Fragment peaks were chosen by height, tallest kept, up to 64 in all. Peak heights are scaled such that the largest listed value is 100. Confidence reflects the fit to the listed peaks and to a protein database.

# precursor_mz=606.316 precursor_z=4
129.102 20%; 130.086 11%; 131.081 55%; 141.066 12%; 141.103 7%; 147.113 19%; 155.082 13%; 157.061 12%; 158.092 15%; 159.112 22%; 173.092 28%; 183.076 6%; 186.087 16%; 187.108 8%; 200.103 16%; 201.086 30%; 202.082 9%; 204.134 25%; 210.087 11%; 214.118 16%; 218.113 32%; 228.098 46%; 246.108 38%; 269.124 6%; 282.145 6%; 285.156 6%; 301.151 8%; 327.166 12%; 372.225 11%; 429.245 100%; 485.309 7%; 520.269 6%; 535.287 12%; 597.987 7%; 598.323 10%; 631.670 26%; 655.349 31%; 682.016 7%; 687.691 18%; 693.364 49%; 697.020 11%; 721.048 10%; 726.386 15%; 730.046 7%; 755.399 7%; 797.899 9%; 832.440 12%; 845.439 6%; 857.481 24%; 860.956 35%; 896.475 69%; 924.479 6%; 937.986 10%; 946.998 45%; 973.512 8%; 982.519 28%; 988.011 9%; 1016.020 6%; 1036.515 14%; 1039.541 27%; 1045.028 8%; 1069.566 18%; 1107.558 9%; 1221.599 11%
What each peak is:
y1: 147.113
y2: 204.134
y4: 372.225
y5: 485.309
y8: 857.481
y8++: 429.245
y10: 1069.566
y10++: 535.287
y17++: 832.440
y18++: 860.956
y19++: 896.475
y19+++: 597.987
y20++: 946.998
y20+++: 631.670
y21++: 982.519
y21+++: 655.349
y22++: 1039.541
y22+++: 693.364
y23+++: 726.386
y24+++: 755.399
b2: 246.108
y1-H2O: 129.102
y1-NH3: 130.086
y2-NH3: 187.108
y20-H2O++: 937.986
y21-H2O++: 973.512
b2-H2O: 228.098
b3-H2O: 327.166
a1: 131.081
a2: 218.113
int. AT-H2O: 155.082
int. NA-CO: 158.092
int. AT: 173.092
int. NA: 186.087
int. VN: 214.118
int. VNA: 285.156
int. SVN: 301.151
y19+++ isotope: 598.323
Hits:
- (+57.02)-TSVNATAGGARAAPAPDTRDLPAGK, probable
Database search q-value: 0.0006; Protein match: ubiquitinyl hydrolase 1 (LOC113501340, A0A7E5WC24); Taxon: Trichoplusia ni; Observed mass: 2421.235 Da; Residues whose order the peaks leave open: G9-A15, P16-D17, T18-D20, P22-A23

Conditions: The material is from Trichoplusia ni. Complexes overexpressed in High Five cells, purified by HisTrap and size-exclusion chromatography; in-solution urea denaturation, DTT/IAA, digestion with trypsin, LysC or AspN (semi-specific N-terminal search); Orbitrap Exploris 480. Experimental condition: strain: High Five cells; material: purified recombinant human UBR4/KCMF1/CALM1 complex with copurified insect proteins; extract: HisTrap affinity and size-exclusion purification. The digesting enzyme was trypsin. Instrument = Orbitrap Exploris 480; fragmentation = HCD.